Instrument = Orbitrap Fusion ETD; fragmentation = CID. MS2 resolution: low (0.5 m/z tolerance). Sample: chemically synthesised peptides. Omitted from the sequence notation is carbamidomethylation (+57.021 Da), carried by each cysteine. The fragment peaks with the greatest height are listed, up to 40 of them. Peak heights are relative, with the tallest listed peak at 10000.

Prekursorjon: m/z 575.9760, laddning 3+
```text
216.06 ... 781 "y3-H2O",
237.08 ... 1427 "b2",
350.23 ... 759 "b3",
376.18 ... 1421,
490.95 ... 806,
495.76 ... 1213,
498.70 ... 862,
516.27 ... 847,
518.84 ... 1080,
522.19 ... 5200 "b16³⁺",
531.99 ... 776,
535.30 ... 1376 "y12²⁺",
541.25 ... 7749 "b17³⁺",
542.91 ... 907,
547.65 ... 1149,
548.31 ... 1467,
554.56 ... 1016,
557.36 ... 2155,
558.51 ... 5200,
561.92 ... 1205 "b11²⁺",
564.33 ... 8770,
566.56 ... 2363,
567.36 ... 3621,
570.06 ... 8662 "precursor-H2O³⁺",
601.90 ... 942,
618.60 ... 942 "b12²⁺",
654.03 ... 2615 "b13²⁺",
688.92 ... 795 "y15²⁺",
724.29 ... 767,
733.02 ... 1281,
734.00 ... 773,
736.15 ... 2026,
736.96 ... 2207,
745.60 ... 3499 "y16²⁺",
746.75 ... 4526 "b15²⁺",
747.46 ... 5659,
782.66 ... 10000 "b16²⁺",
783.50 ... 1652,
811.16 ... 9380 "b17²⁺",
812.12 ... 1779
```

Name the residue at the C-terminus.
Serine [S].

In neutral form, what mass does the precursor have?
(m/z − 1.00728) × 3 = 1724.906 Da.

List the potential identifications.
  VHLIGHSLGAHLAGEAGS (almost certain, 99%)